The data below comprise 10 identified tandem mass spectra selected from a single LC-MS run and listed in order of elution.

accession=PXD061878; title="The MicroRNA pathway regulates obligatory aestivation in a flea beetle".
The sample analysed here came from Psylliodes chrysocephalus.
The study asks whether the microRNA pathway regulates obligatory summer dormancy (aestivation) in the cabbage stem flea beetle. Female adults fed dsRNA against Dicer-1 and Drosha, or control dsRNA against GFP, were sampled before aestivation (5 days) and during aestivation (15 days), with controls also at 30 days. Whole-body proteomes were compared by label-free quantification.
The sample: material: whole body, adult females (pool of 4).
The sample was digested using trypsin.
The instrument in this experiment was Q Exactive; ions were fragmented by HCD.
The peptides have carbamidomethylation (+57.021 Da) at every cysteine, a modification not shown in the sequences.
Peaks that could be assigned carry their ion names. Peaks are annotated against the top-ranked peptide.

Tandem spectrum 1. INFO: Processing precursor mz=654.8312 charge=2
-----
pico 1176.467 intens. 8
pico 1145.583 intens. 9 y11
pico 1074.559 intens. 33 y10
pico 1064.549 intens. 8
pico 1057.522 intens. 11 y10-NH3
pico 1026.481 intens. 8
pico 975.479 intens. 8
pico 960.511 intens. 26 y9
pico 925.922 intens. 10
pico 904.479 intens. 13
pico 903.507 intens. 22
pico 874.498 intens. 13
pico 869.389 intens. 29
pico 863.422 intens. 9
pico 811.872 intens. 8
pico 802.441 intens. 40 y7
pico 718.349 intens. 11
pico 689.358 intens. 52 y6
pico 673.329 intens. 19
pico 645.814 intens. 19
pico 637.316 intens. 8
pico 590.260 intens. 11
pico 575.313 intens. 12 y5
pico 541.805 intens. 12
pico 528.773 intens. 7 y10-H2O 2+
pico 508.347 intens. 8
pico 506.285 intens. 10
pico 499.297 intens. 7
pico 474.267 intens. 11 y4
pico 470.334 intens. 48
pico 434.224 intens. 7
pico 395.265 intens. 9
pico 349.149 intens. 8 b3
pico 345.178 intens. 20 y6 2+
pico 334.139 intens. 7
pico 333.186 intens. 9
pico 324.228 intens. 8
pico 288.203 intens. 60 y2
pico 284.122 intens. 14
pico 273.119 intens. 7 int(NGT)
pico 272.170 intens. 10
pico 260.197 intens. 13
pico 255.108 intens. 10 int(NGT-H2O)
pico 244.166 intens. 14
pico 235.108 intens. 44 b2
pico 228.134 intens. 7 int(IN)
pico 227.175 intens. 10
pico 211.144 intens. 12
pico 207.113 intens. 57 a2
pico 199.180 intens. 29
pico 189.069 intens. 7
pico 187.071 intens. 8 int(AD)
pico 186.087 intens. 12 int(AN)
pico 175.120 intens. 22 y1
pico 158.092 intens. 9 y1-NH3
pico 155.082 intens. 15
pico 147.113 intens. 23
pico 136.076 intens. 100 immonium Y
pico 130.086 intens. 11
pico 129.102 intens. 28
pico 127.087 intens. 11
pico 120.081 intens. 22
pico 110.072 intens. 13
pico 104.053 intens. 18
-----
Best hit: YANGTINTADLR (very strong, 99%)
Chemical formula: C55H89N17O20
Bond coverage: 9 of 11
Measured neutral mass: 1307.648 Da
Residues the ladder does not order: G4-T5, A9-D10

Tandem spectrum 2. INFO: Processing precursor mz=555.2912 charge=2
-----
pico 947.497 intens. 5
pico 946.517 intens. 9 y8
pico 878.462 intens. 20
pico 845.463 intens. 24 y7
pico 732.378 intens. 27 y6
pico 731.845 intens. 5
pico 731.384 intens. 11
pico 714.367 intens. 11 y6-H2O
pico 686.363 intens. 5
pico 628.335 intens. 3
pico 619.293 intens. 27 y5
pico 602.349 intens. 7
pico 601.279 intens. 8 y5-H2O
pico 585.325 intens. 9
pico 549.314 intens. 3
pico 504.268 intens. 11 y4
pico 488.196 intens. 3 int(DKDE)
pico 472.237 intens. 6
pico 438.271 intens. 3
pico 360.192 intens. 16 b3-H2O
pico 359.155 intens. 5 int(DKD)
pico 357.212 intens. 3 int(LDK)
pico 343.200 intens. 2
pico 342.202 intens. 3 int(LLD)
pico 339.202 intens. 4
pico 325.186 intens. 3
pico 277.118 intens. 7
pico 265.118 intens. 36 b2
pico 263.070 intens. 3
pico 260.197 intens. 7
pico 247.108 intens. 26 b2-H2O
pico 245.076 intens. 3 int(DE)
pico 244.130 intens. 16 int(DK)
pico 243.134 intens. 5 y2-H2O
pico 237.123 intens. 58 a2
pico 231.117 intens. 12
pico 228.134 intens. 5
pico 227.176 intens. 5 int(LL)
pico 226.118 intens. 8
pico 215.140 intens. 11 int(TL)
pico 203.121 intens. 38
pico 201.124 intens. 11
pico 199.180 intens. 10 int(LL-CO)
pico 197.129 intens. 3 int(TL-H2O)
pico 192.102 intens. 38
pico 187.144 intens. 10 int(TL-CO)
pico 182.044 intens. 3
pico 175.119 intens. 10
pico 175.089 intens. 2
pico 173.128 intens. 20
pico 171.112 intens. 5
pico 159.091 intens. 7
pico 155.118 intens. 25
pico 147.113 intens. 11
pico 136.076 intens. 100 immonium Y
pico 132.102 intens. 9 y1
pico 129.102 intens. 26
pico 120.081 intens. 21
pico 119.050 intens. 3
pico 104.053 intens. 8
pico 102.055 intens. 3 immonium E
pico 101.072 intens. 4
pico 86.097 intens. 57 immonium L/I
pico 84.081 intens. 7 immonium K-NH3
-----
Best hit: YTLLDKDEL (very strong, 99%)
Chemical formula: C50H80N10O18
Bond coverage: 6 of 8
Measured neutral mass: 1108.568 Da
Residues the ladder does not order: K6-E8

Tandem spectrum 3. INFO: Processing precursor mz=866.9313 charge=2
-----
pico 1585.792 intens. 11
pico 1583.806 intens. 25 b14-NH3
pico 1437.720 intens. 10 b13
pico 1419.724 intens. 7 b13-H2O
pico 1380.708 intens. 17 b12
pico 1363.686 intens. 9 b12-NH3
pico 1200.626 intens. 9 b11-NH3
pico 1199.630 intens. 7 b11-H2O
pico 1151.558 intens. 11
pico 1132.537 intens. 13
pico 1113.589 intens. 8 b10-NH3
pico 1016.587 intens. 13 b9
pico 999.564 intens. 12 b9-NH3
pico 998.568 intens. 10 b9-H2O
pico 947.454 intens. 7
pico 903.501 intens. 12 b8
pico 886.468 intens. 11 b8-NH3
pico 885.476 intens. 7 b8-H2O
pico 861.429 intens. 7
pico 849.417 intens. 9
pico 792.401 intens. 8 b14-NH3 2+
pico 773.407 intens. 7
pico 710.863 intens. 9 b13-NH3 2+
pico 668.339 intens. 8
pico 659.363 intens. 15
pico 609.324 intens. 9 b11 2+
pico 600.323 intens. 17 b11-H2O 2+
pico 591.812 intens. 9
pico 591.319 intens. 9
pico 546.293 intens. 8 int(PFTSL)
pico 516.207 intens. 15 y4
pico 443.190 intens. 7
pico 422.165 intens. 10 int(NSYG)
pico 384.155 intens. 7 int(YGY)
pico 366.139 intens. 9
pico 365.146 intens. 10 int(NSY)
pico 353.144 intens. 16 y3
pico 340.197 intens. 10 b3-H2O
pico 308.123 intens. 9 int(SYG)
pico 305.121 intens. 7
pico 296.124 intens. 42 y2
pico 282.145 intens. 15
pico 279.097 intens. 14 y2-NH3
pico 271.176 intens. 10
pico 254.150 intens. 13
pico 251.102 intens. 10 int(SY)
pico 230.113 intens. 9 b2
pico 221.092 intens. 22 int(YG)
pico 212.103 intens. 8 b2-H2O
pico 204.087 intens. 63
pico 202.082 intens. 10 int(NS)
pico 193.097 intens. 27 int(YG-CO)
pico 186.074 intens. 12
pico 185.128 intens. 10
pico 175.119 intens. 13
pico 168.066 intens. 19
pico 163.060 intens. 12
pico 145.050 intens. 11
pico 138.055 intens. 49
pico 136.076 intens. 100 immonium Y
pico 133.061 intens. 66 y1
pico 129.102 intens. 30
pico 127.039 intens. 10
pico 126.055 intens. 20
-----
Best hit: QTKPFTSLINSYGYN (very strong, 99%)
Chemical formula: C79H117N19O25
Bond coverage: 7 of 14
Measured neutral mass: 1731.848 Da
Residues the ladder does not order: Q1-T2, K3-L8, N10-S11

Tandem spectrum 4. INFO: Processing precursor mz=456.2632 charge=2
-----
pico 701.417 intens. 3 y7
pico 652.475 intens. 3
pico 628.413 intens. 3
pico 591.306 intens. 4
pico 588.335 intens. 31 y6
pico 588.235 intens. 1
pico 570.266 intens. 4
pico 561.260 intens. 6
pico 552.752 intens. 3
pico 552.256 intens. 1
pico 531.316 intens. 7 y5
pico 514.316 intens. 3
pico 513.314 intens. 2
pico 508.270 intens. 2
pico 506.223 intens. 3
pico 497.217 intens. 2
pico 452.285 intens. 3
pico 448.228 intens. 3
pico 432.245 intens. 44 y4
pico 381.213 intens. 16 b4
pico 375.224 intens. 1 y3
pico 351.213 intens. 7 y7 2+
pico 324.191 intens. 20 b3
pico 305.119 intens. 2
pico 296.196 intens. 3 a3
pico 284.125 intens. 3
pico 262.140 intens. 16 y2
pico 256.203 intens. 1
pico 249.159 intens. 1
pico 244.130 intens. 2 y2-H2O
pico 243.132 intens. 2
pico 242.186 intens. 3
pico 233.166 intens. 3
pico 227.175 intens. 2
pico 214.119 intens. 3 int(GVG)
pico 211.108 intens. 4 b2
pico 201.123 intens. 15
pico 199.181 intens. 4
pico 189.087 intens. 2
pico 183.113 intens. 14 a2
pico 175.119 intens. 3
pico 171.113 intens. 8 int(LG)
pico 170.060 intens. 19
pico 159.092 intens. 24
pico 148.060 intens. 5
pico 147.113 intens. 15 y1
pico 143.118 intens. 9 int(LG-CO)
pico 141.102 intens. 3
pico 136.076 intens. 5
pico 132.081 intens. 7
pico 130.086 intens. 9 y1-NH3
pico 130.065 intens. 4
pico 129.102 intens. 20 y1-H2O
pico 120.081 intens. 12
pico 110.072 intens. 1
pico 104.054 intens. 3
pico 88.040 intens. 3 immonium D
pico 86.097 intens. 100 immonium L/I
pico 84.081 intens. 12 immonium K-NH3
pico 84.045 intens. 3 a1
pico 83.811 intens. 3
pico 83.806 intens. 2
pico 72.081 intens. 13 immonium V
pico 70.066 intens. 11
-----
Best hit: (-17.03)-QVLGVGLDK (very strong, 99%)
Chemical formula: C41H70N10O13
Bond coverage: 7 of 8
Measured neutral mass: 910.512 Da
Residues the ladder does not order: Q1-V2

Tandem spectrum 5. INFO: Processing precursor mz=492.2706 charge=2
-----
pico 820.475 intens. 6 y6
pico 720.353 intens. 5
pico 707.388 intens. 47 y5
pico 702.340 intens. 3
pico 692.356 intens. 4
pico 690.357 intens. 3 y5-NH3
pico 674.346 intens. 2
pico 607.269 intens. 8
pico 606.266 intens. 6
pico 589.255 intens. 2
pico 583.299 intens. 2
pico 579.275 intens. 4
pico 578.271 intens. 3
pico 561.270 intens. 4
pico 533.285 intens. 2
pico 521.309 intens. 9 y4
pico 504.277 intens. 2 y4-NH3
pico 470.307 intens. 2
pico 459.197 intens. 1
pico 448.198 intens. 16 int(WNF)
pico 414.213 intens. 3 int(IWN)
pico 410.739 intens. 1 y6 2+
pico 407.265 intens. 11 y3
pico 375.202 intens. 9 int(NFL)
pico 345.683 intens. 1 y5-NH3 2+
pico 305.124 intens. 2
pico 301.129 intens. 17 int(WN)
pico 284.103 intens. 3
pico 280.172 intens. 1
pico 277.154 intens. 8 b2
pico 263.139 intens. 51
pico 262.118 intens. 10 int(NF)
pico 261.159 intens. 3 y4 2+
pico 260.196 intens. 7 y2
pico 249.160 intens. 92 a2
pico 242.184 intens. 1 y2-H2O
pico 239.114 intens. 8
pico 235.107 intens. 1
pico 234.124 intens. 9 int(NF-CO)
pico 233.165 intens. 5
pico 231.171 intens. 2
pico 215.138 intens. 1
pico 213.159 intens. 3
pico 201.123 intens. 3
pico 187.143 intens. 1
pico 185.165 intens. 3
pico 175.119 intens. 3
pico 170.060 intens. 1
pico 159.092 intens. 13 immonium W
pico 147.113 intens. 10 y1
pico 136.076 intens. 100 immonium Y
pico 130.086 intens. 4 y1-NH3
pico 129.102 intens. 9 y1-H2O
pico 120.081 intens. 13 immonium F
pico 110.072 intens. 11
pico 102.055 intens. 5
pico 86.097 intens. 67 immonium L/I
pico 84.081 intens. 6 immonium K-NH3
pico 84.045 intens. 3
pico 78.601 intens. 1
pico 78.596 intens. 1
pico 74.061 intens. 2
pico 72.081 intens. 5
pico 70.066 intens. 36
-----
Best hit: YIWNFLK (very strong, 99%)
Chemical formula: C51H70N10O10
Bond coverage: 6 of 6
Measured neutral mass: 982.527 Da
Residues the ladder does not order: none

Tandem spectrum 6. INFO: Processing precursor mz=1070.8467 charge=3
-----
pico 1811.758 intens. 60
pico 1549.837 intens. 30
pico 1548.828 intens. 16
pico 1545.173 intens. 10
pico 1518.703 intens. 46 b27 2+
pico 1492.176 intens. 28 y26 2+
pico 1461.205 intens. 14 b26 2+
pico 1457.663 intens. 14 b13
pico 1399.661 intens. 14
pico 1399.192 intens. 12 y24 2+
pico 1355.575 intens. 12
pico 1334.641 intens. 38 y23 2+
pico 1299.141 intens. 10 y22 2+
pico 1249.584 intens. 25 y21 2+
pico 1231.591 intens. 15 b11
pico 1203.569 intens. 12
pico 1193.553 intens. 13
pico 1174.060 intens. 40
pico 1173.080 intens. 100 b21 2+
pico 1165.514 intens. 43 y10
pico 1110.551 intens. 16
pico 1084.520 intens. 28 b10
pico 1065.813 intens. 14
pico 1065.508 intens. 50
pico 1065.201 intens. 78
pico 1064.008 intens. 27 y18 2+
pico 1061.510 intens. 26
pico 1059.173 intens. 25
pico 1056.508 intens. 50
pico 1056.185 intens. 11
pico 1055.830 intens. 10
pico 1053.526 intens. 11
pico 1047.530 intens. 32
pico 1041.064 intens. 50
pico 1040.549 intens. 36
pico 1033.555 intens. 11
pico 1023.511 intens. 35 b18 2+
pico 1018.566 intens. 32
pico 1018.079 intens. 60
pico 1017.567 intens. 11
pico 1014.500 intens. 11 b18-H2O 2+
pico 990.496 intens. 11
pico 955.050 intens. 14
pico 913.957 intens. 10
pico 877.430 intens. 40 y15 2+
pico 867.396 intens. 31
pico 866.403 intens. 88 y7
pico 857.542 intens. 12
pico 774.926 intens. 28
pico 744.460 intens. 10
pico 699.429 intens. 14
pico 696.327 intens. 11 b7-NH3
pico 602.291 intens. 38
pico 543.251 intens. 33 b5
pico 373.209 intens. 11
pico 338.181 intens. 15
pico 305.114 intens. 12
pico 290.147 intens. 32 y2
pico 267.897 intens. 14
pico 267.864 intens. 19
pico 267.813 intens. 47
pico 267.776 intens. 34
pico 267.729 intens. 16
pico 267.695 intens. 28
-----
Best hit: ARGEEAVLEEFPEATIFRPSDVYGQEDR (strong, 90%)
Chemical formula: C140H212N38O49
Bond coverage: 12 of 27
Measured neutral mass: 3209.518 Da
Residues the ladder does not order: A1-R2, G3-E4, L8-E10, P12-E13, A14-R18, P19-D21, V22-E26

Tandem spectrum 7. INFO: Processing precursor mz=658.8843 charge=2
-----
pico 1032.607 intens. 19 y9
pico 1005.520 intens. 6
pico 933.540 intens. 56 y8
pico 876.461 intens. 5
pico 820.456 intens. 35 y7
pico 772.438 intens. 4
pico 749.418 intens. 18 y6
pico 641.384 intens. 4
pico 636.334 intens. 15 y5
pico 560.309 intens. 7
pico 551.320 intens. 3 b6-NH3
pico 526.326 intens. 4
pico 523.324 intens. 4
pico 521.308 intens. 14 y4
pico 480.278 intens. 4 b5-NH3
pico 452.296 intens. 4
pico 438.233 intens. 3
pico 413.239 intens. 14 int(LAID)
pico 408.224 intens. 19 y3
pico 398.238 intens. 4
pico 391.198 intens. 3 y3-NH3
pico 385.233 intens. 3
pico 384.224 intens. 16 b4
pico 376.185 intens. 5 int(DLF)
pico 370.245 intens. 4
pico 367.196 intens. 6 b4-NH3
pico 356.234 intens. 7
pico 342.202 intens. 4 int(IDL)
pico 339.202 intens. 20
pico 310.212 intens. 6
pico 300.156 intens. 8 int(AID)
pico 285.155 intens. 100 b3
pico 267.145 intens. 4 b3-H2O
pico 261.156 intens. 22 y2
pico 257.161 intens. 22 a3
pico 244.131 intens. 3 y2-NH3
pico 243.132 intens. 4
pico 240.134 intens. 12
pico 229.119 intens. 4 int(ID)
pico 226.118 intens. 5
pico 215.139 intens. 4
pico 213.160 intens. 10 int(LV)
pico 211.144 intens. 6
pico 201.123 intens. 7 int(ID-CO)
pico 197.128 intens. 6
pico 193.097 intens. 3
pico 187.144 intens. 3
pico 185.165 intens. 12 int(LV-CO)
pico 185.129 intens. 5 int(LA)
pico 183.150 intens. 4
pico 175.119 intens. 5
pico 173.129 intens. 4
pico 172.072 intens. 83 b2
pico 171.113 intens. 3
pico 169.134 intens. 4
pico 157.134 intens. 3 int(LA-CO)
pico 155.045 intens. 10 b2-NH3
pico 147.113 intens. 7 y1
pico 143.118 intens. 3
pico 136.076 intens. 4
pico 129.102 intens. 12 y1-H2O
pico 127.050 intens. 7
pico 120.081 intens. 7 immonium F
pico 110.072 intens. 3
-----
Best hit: GNLVLAIDLFNK (very strong, 99%)
Chemical formula: C61H101N15O17
Bond coverage: 10 of 11
Measured neutral mass: 1315.754 Da
Residues the ladder does not order: G1-N2

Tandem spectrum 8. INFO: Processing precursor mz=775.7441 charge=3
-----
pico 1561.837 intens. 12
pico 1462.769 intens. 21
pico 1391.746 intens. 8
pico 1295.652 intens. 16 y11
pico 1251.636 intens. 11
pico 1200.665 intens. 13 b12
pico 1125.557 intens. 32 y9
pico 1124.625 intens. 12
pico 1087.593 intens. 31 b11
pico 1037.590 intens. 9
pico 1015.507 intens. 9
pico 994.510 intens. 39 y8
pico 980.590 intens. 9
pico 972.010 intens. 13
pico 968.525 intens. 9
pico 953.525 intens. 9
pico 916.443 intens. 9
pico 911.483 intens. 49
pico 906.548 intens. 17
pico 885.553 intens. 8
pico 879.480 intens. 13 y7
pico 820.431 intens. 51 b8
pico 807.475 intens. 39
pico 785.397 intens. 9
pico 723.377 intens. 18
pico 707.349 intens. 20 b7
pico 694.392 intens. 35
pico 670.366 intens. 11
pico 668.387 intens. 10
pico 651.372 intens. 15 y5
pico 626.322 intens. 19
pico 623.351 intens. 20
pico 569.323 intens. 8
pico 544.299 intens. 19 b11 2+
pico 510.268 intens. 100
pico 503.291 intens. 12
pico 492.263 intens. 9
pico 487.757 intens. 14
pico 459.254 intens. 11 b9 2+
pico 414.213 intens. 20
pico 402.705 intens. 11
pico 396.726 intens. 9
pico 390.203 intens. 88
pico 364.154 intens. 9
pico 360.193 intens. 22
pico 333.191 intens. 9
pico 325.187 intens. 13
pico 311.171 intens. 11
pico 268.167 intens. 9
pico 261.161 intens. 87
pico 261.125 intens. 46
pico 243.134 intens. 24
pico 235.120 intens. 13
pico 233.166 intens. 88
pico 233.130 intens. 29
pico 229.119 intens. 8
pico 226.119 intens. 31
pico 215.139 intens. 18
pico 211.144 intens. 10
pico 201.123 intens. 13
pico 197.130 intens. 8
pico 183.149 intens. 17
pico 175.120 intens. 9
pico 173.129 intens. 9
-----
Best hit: IGGVHQDLPLGLMDDIYEIVK (strong, 90%)
Chemical formula: C105H169N25O32S
Bond coverage: 9 of 20
Measured neutral mass: 2324.210 Da
Residues the ladder does not order: I1-D7, D15-I16, Y17-K21

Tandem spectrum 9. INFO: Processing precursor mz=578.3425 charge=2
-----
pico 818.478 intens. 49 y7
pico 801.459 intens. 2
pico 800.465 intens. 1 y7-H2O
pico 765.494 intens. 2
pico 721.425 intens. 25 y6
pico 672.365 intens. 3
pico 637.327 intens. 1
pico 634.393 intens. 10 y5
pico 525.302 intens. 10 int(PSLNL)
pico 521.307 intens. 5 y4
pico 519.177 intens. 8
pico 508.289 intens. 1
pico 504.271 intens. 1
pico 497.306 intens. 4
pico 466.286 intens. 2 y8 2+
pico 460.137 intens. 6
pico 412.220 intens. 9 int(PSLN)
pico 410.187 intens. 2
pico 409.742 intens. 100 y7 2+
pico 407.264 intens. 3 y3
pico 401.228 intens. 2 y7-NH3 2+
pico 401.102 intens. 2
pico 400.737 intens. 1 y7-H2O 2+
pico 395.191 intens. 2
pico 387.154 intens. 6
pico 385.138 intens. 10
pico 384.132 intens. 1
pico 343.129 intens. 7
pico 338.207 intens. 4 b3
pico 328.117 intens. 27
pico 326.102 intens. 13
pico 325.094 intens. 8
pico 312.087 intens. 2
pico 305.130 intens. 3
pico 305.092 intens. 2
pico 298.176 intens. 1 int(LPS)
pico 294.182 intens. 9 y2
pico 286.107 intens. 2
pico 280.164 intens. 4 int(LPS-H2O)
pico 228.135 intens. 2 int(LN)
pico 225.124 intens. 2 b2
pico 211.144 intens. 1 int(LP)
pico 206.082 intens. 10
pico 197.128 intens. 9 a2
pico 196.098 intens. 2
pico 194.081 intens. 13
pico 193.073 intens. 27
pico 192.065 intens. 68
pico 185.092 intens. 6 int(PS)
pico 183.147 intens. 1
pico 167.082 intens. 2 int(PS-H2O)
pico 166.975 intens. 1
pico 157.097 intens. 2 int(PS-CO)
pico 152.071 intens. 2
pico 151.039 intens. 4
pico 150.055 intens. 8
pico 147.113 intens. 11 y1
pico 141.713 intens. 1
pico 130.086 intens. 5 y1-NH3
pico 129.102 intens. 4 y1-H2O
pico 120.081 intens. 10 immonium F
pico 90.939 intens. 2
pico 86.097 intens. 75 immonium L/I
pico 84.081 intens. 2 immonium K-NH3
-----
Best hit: (-17.03)-QILPSLNLFK (very strong, 99%)
Chemical formula: C56H90N12O14
Bond coverage: 8 of 9
Measured neutral mass: 1154.670 Da
Residues the ladder does not order: Q1-I2

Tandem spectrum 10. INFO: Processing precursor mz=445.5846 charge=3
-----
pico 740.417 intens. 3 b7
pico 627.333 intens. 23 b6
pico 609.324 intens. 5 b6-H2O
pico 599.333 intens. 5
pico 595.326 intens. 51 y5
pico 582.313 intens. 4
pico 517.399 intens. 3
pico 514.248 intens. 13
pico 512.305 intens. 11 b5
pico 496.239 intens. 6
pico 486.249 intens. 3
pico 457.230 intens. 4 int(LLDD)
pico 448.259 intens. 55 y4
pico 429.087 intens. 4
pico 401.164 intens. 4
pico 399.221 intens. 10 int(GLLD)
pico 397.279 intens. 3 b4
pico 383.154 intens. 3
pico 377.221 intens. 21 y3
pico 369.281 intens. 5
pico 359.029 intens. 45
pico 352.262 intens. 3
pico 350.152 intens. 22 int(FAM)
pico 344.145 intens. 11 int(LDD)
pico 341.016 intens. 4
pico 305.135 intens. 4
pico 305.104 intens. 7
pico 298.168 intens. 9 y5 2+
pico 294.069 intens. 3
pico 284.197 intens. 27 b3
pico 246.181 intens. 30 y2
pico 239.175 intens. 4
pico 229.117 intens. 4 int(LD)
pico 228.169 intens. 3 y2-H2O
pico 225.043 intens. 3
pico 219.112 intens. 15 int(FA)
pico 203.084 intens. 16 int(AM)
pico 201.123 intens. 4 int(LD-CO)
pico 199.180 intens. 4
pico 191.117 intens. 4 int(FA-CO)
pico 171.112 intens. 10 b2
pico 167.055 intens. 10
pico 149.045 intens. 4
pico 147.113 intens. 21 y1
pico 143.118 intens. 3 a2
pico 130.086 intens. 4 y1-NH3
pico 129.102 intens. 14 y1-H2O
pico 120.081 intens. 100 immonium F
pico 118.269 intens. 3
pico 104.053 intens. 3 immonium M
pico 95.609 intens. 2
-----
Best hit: LGLLDDLFAMVK (very strong, 99%)
Chemical formula: C62H103N13O17S
Bond coverage: 10 of 11
Measured neutral mass: 1333.732 Da
Residues the ladder does not order: L1-G2